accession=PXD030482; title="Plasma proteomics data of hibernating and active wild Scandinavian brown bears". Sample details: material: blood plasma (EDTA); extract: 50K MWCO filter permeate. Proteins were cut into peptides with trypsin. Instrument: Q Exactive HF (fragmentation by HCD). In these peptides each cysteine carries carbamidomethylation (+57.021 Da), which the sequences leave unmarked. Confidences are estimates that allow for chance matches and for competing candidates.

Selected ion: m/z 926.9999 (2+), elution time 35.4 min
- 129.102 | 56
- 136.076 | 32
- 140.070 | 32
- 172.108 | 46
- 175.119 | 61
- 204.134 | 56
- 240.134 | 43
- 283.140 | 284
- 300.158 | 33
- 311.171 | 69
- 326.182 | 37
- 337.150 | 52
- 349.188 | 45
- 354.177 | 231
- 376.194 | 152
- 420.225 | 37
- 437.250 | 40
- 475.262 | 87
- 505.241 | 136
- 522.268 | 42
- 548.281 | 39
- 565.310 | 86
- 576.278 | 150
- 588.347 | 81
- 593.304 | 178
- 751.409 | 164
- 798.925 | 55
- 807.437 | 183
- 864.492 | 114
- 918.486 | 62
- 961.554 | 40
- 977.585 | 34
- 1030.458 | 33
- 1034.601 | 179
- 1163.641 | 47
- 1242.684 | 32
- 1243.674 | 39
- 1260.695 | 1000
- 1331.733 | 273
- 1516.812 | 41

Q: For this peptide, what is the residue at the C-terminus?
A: R, that is, arginine.

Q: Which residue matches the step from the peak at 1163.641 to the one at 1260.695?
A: Delta = 97.054; match: proline (P) (residue mass 97.053).

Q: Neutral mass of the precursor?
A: It comes to 1851.985 Da, via (m/z − 1.00728) × 2.

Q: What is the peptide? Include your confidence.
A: [Gln->pyro-Glu]-QKPGQAPEGLIYLVSNR
Certainty: 0.99

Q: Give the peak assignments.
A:
- 136.076: immonium Y
- 175.119: y1
- 240.134: b2
- 283.140: int PGQ
- 354.177: int PGQA
- 376.194: y3
- 475.262: y4
- 505.241: b5-NH3
- 522.268: b5
- 565.310: a6
- 576.278: b6-NH3
- 588.347: y5
- 593.304: b6
- 751.409: y6
- 798.925: y15-NH3++
- 807.437: y15++
- 864.492: y7
- 918.486: precursor-NH3++
- 977.585: y8
- 1034.601: y9
- 1163.641: y10
- 1242.684: y11-H2O
- 1243.674: y11-NH3
- 1260.695: y11
- 1331.733: y12
- 1516.812: y14

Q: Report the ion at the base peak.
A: The identity of the m/z 1260.695 peak is y11: the last 11 residues (PEGLIYLVSNR), charge 1+.